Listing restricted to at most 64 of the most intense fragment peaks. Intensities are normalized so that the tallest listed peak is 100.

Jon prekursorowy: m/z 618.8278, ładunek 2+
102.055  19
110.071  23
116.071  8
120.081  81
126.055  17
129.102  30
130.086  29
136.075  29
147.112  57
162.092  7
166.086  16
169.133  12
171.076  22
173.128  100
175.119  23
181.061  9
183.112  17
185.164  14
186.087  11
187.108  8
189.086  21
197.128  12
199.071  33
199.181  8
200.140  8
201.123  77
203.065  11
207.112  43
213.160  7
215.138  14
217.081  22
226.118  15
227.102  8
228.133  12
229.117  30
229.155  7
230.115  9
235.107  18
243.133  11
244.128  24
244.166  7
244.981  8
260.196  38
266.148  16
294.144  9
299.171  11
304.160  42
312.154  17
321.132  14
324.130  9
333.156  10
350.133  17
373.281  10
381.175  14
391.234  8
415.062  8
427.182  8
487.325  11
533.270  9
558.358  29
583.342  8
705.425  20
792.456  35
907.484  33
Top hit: ESLDSFANIIK
P(correct): 0.99
Other possibilities: none found
Modified residues: none | Chemical formula: C55H89N13O19 | Theoretical neutral mass: 1235.6398 Da | Share of listed intensity explained: 40% | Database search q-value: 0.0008 | From protein: Transcriptional regulator (DASC09_060110, A0AAV5QVR7) | Neutral mass: 1235.641 Da | Order taken from the database: E1-S2
Peak annotations:
102.055  19 <a1>
110.071  23 <?>
116.071  8 <?>
120.081  81 <imm. F>
126.055  17 <?>
129.102  30 <y1-H2O>
130.086  29 <y1-NH3>
136.075  29 <?>
147.112  57 <y1>
162.092  7 <?>
166.086  16 <?>
169.133  12 <?>
171.076  22 <?>
173.128  100 <?>
175.119  23 <?>
181.061  9 <?>
183.112  17 <?>
185.164  14 <?>
186.087  11 <?>
187.108  8 <?>
189.086  21 <a2>
197.128  12 <?>
199.071  33 <b2-H2O>
199.181  8 <?>
200.140  8 <?>
201.123  77 <?>
203.065  11 <?>
207.112  43 <?>
213.160  7 <?>
215.138  14 <?>
217.081  22 <b2>
226.118  15 <?>
227.102  8 <?>
228.133  12 <?>
229.117  30 <?>
229.155  7 <?>
230.115  9 <?>
235.107  18 <?>
243.133  11 <?>
244.128  24 <?>
244.166  7 <?>
244.981  8 <?>
260.196  38 <y2>
266.148  16 <?>
294.144  9 <?>
299.171  11 <internal ANI>
304.160  42 <?>
312.154  17 <b3-H2O>
321.132  14 <?>
324.130  9 <?>
333.156  10 <internal FAN>
350.133  17 <internal DSF>
373.281  10 <y3>
381.175  14 <?>
391.234  8 <?>
415.062  8 <?>
427.182  8 <b4-H2O>
487.325  11 <y4>
533.270  9 <?>
558.358  29 <y5>
583.342  8 <?>
705.425  20 <y6>
792.456  35 <y7>
907.484  33 <y8>

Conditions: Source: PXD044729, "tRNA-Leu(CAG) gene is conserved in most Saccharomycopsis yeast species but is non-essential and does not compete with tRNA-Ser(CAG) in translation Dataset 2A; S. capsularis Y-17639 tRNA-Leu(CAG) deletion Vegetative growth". Origin (species): Saccharomycopsis capsularis. Recorded for this sample: strain: NRRL Y-17639; genotype: tRNA-Leu(CAG) deletion; material: cells; medium: YPD agar; time: 3 days vegetative growth. Proteins were digested with trypsin. The instrument in this experiment was Q Exactive. Processing: isotope clusters collapsed and converted to charge 1; other peaks left as measured.